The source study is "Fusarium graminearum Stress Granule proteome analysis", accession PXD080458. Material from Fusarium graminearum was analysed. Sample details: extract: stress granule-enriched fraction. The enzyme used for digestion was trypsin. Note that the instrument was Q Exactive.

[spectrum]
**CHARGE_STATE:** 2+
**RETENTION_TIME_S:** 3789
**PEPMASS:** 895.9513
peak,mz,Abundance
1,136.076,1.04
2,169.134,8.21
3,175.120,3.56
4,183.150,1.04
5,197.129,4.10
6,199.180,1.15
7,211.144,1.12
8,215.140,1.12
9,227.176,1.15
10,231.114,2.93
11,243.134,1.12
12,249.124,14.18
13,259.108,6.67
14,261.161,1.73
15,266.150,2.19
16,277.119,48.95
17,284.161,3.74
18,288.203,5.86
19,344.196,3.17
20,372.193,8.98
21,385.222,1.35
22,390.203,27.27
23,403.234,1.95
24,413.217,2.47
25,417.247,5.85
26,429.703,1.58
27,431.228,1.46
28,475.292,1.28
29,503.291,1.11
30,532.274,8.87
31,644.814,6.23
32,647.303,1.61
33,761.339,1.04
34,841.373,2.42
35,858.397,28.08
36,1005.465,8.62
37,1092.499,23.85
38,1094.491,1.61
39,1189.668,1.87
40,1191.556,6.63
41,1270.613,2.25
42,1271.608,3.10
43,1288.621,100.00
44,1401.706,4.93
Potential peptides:
- EFLLPVSFPNDDEIR (0.99)
Chemical formula: C82H123N19O26
Monoisotopic mass: 1789.8887 Da
Precursor mass error: -0.3 ppm
Explained intensity: 96%
Backbone bonds with an ion: 13 of 14
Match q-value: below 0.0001
Protein match: Mosc containing protein (FUG_LOCUS89371, A0A4U9ETJ1)
Location: 210-224
Species: Gibberella zeae
Explained peaks: 175.120 y1, 288.203 y2, 417.247 y3, 532.274 y4, 647.303 y5, 761.339 y6, 858.397 y7, 429.703 y7++, 1005.465 y8, 1092.499 y9, 1191.556 y10, 1288.621 y11, 644.814 y11++, 1401.706 y12, 277.119 b2, 390.203 b3, 503.291 b4, 841.373 y7-NH3, 1270.613 y11-H2O, 259.108 b2-H2O, 372.193 b3-H2O, 249.124 a2, 475.292 a4, 169.134 int. PV-CO, 183.150 int. LP-CO, 197.129 int. PV, 199.180 int. LL-CO, 211.144 int. LP, 215.140 int. EI-CO, 227.176 int. LL, 243.134 int. EI, 261.161 int. FL, 266.150 int. PVS-H2O, 284.161 int. PVS, 431.228 int. PVSF, 1271.608 y11-H2O isotope